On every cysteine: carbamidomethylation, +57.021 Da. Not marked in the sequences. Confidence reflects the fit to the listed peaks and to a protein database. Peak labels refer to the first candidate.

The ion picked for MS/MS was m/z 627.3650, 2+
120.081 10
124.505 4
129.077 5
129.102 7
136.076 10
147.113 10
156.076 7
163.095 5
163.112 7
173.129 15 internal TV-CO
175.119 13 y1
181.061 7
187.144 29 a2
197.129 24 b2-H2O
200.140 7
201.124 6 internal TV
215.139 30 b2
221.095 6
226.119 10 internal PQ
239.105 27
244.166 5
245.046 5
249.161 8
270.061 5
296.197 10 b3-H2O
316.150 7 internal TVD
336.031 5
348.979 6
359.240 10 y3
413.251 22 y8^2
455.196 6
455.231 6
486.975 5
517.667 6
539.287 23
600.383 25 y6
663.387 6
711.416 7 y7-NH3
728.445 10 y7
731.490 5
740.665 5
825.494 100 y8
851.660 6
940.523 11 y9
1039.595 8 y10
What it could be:
- LTVDPQGALAIR - 99%
Calculated mass: 1252.7139 Da | Mass error: +1.2 ppm | Bonds covered: 7 of 11 | Protein match: Importin-9 (IPO9, Q96P70) | Position in protein: 63-74 | Protein's organism: Homo sapiens | Observed mass: 1252.715 Da | Peptide ends: one end was not made by the enzyme

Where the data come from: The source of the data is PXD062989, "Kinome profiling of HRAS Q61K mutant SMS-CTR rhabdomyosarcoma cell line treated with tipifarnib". The sample is from Homo sapiens. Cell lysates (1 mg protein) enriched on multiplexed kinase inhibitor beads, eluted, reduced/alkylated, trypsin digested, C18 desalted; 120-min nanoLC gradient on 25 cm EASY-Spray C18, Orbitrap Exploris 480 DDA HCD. Recorded for this sample: strain: SMS-CTR; material: rhabdomyosarcoma cell line; genotype: HRAS Q61K mutant; extract: multiplexed kinase inhibitor bead enrichment. Proteins were proteolysed with trypsin. Fragmentation was done with HCD.